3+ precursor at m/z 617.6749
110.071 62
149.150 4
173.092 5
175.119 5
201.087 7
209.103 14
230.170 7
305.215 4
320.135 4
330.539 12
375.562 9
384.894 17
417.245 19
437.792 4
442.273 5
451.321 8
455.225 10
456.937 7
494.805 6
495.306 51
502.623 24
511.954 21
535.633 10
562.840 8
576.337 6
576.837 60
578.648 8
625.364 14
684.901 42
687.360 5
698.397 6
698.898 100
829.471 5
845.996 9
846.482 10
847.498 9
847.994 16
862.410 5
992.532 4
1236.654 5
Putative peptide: (+304.21)-HK(+304.21)DYPFHAEV [very strong]
Molecular formula: C74[13C]14H129N17[15N]4O22 | Calculated monoisotopic mass: 1849.9972 Da | Precursor mass error: +3.1 ppm | Share of listed intensity explained: 54% | Cleavages seen: 6 of 9 | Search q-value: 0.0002 | Species: Mus musculus | Neutral mass: 1850.003 Da | Order taken from the database: H7-V10
What each peak is: 698.90 [b6++], 110.07 [imm H], 576.84 [b4++], 495.31 [b3++], 209.10 [int HA], 625.36 [b5++], 455.23 [y4], 201.09 [int AE], 862.41 [y7], 173.09 [int AE-CO], 442.27 [b1], 305.22 [tag ion], 437.79 [b2++]

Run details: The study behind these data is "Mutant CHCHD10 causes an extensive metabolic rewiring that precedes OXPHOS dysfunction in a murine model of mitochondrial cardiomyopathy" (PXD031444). Organism: Mus musculus. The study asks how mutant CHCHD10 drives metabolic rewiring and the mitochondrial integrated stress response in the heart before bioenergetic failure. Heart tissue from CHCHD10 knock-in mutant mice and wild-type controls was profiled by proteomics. Digestion: trypsin. MS instrument: Orbitrap Fusion Lumos | fragmentation: HCD.